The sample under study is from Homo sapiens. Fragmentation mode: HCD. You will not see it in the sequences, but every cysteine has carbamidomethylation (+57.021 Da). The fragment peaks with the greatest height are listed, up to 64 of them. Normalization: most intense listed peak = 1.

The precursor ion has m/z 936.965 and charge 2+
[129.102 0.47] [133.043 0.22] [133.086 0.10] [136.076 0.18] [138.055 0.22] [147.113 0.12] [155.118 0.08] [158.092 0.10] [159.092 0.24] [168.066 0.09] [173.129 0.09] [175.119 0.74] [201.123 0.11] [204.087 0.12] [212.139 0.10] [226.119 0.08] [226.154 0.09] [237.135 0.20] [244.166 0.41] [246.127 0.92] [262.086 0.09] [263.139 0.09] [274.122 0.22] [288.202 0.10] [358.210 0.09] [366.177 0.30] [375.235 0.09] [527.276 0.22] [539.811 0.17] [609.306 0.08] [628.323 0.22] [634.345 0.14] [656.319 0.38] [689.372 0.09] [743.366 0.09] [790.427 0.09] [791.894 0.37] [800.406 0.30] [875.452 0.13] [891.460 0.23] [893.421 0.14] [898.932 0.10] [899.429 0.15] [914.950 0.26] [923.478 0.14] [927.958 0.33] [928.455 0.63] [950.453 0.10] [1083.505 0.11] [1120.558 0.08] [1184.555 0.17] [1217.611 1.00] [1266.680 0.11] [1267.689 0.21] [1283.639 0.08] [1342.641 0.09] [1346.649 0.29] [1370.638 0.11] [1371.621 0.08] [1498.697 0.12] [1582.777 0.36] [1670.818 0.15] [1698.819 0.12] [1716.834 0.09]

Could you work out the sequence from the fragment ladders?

Precursor record: m/z 936.965 | charge 2+ | neutral mass 1871.915 Da.

The y ions, taken from the C-terminus, build up from water plus a proton (19.018):
y1 175.119: +156.101 = R
y2 288.202: +113.083 = L/I
y3 375.235: +87.033 = S
y5 689.372: +314.137 = a gap, perhaps Q + W
y6 790.427: +101.055 = T
y7 950.453: +160.026 = C(+57.02)
y9 1120.558: +170.105 = a gap, perhaps A + V, or G + L/I
y10 1217.611: +97.053 = P
y11 1346.649: +129.038 = E
Subtracting the last y ion from MH+: 526.27 = a gap of unknown composition

b series, read from the N-terminus, starting from a proton (1.007):
b2 274.122: +273.115 = a gap, perhaps C(+57.02) + L/I, or S + W
b4 527.276: +253.154 = a gap, perhaps P + R
b5 656.319: +129.043 = E
b? 923.478: +267.159 = a gap of unknown composition
b? 1083.505: +160.027 = C(+57.02)
b? 1184.555: +101.050 = T
b? 1370.638: +186.083 = W
b? 1498.697: +128.059 = Q
b? 1698.819: +200.122 = a gap, perhaps L/I + S, or T + V
Step from the last b ion to MH+ less water: 156.09 = R

These singly charged ions give only part of the sequence: [273.115 Da][253.154 Da]EP[170.105 Da]CTWQSLR. L stands for leucine or isoleucine, which have the same mass.

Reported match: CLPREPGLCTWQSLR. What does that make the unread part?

C[Carbamidomethyl]L accounts for the 273.115 gap (calc. 273.115).
PR accounts for the 253.154 gap (calc. 253.154).
GL accounts for the 170.105 gap (calc. 170.106).
The peptide's calculated mass is 1871.913 Da.

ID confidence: 99%
Peak assignments: a1 133.043 | y1-NH3 158.092 | Imm-W 159.092 | int. SL-CO 173.129 | y1 175.119 | int. SL 201.123 | a2 246.127 | int. CT 262.086 | b2 274.122 | y2 288.202 | y3-NH3 358.210 | y3 375.235 | b4 527.276 | y10 2+ 609.306 | a5 628.323 | b5 656.319 | y5 689.372 | y12-NH3 2+ 743.366 | y6 790.427 | y13-NH3 2+ 791.894 | y13 2+ 800.406 | b8 923.478 | precursor-H2O 2+ 927.958 | precursor-NH3 2+ 928.455 | y7 950.453 | b9 1083.505 | y9 1120.558 | b10 1184.555 | y10 1217.611 | a11 1342.641 | y11 1346.649 | b11 1370.638 | b12 1498.697 | y13-NH3 1582.777 | a14 1670.818 | b14 1698.819